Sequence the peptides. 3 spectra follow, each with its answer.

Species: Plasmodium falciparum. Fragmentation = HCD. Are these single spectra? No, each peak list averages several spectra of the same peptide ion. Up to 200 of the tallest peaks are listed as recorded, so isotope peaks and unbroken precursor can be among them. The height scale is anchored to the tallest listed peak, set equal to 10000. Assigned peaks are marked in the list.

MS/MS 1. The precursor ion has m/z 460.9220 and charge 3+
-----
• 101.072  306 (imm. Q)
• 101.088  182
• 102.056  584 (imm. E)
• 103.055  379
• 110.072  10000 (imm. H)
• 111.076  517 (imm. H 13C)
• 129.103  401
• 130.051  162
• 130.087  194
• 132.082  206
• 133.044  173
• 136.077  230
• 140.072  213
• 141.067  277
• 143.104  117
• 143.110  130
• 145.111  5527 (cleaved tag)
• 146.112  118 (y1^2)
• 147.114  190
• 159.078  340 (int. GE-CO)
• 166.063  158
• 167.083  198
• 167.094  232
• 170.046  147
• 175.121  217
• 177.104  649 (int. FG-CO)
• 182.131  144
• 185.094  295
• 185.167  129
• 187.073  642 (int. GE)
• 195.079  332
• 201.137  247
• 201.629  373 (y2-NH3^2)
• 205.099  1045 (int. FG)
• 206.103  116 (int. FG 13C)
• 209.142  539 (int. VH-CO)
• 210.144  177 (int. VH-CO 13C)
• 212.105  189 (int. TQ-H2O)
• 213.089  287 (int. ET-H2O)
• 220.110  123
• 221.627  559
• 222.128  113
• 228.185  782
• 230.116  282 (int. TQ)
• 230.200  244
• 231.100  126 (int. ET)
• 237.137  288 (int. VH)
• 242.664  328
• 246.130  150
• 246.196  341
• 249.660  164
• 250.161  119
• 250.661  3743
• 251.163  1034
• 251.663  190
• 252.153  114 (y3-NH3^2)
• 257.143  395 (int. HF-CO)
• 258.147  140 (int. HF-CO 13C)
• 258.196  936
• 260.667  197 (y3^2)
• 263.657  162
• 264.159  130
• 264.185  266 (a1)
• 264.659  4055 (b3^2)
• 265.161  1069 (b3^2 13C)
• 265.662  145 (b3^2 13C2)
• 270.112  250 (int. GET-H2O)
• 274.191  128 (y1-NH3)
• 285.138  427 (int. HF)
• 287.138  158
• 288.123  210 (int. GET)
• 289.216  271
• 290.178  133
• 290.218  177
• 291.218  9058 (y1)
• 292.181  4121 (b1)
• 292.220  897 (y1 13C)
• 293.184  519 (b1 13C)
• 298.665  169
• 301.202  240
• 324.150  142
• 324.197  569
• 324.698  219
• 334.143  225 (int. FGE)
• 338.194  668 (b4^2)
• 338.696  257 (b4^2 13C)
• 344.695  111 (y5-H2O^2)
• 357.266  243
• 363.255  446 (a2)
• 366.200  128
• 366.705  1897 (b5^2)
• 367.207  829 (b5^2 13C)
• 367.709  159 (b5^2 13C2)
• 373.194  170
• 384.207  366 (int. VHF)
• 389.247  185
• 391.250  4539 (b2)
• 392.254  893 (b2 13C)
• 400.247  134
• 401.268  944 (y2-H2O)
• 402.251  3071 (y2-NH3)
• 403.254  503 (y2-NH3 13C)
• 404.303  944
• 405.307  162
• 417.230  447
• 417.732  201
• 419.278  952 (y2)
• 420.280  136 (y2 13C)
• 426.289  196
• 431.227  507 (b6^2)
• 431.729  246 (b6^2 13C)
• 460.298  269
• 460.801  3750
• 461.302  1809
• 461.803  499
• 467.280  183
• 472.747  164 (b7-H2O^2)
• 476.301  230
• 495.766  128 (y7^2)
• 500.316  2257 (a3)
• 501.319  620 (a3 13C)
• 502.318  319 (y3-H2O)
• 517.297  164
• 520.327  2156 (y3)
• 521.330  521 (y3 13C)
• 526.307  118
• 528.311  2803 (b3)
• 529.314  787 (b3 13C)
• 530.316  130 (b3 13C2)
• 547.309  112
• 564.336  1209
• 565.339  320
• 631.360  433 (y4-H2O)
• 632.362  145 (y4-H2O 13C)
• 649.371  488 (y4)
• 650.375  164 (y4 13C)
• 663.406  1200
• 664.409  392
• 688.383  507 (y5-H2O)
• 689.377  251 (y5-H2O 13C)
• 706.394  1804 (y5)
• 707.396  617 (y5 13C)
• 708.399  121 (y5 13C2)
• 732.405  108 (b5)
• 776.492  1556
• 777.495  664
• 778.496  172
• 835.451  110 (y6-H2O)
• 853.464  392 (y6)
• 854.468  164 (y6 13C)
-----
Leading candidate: (+144.10)-FVHFGETQK(+144.10)
Est. probability: 99%

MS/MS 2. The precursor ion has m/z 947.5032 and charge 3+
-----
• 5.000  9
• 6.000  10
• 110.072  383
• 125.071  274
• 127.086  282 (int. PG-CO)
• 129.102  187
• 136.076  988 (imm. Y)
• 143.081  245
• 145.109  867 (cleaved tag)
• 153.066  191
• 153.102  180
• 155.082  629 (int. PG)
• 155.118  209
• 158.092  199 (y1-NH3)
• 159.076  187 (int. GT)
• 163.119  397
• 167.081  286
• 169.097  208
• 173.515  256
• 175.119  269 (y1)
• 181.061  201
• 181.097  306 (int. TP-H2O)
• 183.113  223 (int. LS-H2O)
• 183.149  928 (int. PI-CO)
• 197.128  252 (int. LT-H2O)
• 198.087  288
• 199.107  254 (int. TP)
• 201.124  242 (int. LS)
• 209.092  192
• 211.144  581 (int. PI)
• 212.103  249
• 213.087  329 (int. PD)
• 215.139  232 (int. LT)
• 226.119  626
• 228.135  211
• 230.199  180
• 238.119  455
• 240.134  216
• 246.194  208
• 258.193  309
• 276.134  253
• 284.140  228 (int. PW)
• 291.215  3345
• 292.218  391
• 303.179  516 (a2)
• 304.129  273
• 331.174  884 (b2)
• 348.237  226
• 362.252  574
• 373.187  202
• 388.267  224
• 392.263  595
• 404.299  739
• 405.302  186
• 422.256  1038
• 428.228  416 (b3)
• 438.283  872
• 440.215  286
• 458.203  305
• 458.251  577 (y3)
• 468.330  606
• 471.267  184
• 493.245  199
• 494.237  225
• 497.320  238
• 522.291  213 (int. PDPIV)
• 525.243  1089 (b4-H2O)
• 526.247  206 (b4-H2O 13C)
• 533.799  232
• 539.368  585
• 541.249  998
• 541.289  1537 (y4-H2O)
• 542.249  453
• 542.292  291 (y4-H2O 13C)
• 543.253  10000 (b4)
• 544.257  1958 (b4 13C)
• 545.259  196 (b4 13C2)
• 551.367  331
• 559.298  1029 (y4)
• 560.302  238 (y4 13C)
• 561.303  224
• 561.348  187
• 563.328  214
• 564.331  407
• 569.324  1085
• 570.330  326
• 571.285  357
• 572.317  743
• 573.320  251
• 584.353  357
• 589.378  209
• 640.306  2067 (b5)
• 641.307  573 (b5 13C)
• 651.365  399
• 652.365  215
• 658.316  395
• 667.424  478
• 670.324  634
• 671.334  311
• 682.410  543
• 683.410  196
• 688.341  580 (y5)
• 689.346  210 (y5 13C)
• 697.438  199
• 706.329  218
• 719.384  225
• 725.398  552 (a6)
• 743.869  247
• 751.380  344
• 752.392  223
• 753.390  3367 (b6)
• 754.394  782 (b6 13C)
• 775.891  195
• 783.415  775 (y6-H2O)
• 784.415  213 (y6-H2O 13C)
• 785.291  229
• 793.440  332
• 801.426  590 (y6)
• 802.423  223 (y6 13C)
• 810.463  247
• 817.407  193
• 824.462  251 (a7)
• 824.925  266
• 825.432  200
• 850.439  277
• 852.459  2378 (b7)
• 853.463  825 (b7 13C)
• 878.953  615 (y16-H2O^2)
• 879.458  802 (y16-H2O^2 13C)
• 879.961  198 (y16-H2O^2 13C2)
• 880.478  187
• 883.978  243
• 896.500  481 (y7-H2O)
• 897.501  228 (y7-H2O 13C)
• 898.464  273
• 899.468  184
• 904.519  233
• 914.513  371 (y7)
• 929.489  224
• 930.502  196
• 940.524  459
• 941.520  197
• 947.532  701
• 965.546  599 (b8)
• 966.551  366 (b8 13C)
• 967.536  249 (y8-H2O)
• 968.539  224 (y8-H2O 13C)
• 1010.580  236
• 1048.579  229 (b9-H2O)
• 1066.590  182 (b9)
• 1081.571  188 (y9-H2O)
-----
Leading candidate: (+144.10)-GEPDPIVLTPGTYGLSNALLETPWR
Est. probability: 99%

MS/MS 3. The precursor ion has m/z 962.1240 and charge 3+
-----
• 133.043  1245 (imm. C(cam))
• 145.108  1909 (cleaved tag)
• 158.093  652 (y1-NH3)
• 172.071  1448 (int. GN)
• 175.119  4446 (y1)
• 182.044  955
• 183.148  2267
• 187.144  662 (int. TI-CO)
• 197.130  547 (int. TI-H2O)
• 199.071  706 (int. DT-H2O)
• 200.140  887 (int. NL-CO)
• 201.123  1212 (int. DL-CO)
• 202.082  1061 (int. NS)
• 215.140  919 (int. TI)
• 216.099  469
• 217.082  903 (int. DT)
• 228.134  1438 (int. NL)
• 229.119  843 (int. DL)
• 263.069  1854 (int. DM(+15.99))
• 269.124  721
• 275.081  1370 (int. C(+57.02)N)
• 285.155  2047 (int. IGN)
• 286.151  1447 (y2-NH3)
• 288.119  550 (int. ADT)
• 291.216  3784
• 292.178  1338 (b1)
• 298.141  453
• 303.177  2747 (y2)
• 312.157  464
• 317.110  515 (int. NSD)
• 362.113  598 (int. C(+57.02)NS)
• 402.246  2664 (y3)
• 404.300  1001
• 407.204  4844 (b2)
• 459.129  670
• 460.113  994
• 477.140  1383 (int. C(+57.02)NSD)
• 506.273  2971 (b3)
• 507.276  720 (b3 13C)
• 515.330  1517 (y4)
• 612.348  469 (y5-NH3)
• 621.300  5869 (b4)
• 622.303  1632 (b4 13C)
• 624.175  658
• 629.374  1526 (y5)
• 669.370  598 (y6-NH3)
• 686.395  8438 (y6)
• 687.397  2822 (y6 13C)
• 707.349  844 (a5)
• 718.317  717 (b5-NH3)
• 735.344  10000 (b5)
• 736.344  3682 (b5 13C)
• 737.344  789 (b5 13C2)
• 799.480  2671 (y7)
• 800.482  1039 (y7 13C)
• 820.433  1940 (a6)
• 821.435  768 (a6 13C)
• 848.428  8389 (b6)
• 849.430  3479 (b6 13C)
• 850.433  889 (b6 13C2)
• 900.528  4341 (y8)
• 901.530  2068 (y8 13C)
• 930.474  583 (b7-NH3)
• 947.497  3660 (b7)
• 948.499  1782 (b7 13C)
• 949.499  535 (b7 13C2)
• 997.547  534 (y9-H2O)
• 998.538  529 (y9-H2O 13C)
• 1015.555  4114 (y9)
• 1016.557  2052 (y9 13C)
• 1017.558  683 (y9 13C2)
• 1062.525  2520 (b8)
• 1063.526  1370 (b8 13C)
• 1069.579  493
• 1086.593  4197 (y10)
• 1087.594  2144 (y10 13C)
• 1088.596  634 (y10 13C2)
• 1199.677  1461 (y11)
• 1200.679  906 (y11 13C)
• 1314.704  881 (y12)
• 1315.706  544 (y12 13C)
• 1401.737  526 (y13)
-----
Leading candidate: (+144.10)-FDVDNLVDM(+15.99)C(+57.02)NSDLADTIGNLVQR
Est. probability: 99%